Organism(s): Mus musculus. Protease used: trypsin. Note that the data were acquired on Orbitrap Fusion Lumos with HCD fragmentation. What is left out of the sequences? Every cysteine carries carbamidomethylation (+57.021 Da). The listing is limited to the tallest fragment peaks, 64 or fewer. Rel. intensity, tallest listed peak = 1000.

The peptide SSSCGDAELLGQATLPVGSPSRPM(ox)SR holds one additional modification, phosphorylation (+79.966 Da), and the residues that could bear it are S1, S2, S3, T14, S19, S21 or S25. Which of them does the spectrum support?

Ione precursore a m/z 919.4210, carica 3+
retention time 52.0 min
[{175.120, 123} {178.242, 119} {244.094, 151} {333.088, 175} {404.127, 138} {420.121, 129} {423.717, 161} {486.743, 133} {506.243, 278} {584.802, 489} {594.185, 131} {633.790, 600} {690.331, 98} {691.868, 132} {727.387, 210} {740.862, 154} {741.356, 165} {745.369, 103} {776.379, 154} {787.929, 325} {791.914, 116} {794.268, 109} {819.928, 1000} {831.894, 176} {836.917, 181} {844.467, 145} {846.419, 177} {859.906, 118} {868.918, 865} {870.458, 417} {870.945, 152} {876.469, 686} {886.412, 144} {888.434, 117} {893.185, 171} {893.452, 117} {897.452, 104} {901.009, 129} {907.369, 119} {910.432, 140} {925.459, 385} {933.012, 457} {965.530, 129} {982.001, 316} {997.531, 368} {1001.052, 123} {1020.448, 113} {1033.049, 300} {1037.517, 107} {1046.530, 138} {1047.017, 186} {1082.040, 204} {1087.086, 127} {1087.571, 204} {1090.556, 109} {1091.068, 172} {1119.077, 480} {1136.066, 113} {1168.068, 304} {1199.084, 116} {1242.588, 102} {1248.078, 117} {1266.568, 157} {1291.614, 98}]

Modified at S19: SSSCGDAELLGQATLPVGS(ph)PSRPM(ox)SR. S19 fits y7++ at 423.717 and y7 at 846.419; the alternative, S21, fails to. The evidence from y11++ at 633.790, y12++ at 690.331 and y11 at 1266.568 fits S19 and not T14. Evidence: y7++ at 423.717, y4 at 506.243 and y7 at 846.419. Fits S19. Does not fit S25.

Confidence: high, 98%
Annotation: y1 175.12, b3-H2O 244.09, CGD internal 333.09, b4-H2O 404.13, SCGD internal 420.12, y7++ 423.72, y9-H3PO4++ 486.74, y4 506.24, y11-H3PO4++ 584.80, b6 594.19, y11++ 633.79, y12++ 690.33, y13-H3PO4++ 691.87, y14-H3PO4++ 727.39, y13++ 740.86, y14++ 776.38, b8 794.27, y16-H3PO4++ 819.93, y15-NH3++ 831.89, y16-CH4SO++ 836.92, y7 846.42, y16-H2O++ 859.91, y16++ 868.92, y17-H3PO4++ 876.47, y17++ 925.46, y18-H3PO4++ 933.01, y18++ 982.00, y19-H3PO4++ 997.53, b10 1020.45, y20-H3PO4++ 1033.05, y19-H2O++ 1037.52, y19++ 1046.53, y20++ 1082.04, y21-H3PO4++ 1090.56, y22-H3PO4++ 1119.08, y22-CH4SO++ 1136.07, y22++ 1168.07, b24-H3PO4++ 1199.08, b25-H3PO4++ 1242.59, y23++ 1248.08, y11 1266.57, y24++ 1291.61